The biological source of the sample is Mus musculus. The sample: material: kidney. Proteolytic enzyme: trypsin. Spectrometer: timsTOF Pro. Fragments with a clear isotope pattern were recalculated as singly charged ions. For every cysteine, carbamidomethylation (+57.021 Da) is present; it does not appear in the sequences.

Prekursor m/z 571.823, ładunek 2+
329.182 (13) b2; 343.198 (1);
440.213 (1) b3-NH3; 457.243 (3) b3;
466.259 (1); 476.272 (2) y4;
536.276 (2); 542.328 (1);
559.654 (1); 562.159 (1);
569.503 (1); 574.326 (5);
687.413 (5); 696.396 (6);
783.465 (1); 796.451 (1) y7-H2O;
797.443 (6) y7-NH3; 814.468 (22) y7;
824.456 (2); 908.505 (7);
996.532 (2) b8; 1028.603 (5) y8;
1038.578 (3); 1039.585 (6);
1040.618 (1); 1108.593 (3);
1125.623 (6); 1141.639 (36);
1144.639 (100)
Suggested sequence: NK(+86.04)QIPTEVK (fairly high)
Mods: hydroxyisobutyrylation on K2 | Theoretical neutral mass: 1141.6343 Da | Intensity explained: 23% | Cleavages seen: 5 of 8 | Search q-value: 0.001 | Organism: Mus musculus | Neutral mass: 1141.631 Da | Order not fixed by the main ion series: I4-P5, T6-V8